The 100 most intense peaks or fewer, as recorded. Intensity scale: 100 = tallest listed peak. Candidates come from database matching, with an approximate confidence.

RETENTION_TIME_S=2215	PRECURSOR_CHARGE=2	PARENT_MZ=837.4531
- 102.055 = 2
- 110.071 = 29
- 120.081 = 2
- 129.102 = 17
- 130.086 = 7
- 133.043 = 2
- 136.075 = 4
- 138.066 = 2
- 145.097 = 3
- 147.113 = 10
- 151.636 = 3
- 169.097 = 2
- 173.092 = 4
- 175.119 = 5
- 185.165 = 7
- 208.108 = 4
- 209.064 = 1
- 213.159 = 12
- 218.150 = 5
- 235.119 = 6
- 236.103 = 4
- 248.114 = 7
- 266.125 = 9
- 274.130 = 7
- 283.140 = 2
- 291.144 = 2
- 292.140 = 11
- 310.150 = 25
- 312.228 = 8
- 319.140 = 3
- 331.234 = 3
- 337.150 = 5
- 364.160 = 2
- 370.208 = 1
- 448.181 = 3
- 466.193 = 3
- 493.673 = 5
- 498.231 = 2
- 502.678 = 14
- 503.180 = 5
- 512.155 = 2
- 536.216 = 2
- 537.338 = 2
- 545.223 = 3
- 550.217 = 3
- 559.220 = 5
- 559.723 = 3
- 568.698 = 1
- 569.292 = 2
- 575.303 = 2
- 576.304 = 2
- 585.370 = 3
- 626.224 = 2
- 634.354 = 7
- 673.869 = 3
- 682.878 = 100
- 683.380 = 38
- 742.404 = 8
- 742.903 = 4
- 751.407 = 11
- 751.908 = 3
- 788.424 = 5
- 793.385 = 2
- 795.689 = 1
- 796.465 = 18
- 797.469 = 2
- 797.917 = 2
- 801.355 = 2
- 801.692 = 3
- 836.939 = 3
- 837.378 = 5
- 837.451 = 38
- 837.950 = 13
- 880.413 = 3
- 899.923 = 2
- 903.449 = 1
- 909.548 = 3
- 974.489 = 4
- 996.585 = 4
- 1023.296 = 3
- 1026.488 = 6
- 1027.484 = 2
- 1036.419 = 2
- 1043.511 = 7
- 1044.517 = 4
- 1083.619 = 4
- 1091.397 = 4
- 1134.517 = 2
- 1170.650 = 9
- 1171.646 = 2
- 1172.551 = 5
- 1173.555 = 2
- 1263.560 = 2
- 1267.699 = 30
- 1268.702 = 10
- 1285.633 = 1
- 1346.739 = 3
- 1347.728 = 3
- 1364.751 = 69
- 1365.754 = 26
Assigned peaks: 110.071 (H immonium); 145.097 (a(2)); 173.092 (b(2)); 175.119 (y(1)); 235.119 (int. HP); 292.140 (b(3)-H2O); 310.150 (b(3)); 569.292 (int. PPSSSL); 585.370 (y(5)); 634.354 (y(12)²⁺); 673.869 (y(13)-H2O²⁺); 682.878 (y(13)²⁺); 683.380 (y(13)²⁺ isotope); 742.404 (y(14)-H2O²⁺); 742.903 (y(14)-H2O²⁺ isotope); 751.407 (y(14)²⁺); 751.908 (y(14)²⁺ isotope); 796.465 (y(7)); 797.469 (y(7) isotope); 837.451 (prec²⁺); 837.950 (prec²⁺ isotope); 909.548 (y(8)); 996.585 (y(9)); 1083.619 (y(10)); 1170.650 (y(11)); 1171.646 (y(11) isotope); 1267.699 (y(12)); 1268.702 (y(12) isotope); 1346.739 (y(13)-H2O); 1364.751 (y(13)); 1365.754 (y(13) isotope)
Peptide call: ATHPPSSSLPNPLLSR [99%]
PTMs: none | Elemental formula: C73H120N22O23 | Monoisotopic mass: 1672.8897 Da | Mass error: +1.2 ppm | Bond coverage: 10 of 15 | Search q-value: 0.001 | Taxon: Homo sapiens | Measured neutral mass: 1672.892 Da | Order not fixed by the main ion series: A1-T2, P10-N11, P12-S15

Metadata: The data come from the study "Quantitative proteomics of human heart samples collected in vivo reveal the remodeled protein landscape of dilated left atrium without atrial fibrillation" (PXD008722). Species: Homo sapiens. The sample: material: right atrium biopsy; clinical group: mitral valve regurgitation; fraction: 4. Digest: trypsin. Measured on Q Exactive (HCD).